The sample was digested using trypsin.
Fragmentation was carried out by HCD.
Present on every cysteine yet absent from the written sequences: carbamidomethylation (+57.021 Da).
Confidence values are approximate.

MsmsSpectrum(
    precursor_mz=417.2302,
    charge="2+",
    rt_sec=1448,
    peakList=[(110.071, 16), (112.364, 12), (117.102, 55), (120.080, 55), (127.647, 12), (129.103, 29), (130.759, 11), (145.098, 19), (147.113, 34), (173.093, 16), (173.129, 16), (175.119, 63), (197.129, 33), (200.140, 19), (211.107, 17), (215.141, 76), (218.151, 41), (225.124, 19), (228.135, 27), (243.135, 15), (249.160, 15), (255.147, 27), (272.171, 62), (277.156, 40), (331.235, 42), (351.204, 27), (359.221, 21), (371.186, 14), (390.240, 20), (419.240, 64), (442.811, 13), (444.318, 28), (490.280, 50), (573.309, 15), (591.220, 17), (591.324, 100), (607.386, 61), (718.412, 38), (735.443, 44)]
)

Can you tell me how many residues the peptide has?
7 residues in total.

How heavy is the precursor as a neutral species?
832.446 Da = 2 × (m/z − 1.00728).

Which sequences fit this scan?
ELTAFPR 0.99

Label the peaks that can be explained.
y1 (175.12); y2 (272.17); y3 (419.24); y4 (490.28); y5 (591.32); b2 (243.14); y2-NH3 (255.15); y5-H2O (573.31); b2-H2O (225.12); a2 (215.14); internal TA-CO (145.10); internal TA (173.09); imm. F (120.08)

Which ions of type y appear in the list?
y1, y2, y3, y4 and y5.